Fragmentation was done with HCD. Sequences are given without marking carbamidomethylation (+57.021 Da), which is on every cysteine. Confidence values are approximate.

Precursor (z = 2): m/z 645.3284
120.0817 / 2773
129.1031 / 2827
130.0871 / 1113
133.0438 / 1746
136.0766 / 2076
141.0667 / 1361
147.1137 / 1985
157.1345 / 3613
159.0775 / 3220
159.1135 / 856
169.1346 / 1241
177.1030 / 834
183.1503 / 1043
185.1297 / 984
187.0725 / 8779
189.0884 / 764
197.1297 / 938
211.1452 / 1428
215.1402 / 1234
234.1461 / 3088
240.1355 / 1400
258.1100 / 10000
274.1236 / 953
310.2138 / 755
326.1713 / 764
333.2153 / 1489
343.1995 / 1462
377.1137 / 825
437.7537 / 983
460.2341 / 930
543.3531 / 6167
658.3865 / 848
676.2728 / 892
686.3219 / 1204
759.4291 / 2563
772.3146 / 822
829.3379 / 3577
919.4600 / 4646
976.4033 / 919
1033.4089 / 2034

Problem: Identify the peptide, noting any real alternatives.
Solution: GEAICTDPLVSK 99%

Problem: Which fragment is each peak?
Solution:
- y_1-H2O, 129.1031
- y_1-NH3, 130.0871
- imm C(cam), 133.0438
- y_1, 147.1137
- int AI-CO, 157.1345
- a_2, 159.0775
- int PL-CO, 183.1503
- int AI, 185.1297
- b_2, 187.0725
- int PL, 211.1452
- y_2, 234.1461
- b_3, 258.1100
- int IC, 274.1236
- int PLV, 310.2138
- int DPL, 326.1713
- y_3, 333.2153
- int CTD, 377.1137
- y_8 2+, 460.2341
- y_5, 543.3531
- y_6, 658.3865
- y_7, 759.4291
- y_8, 919.4600

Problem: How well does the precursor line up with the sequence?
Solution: Using the theoretical m/z of 645.3239, one obtains an error of +6.9 ppm.

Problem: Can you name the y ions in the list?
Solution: y1, y2, y3, y5, y6, y7 and y8.

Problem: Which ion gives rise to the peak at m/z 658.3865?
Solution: The peak at m/z 658.3865 is the ion y_6, which here means the last 6 residues (DPLVSK), charge 1+.

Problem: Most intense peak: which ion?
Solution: That peak, m/z 258.1100, is b_3: the first 3 residues (GEA), charge 1+.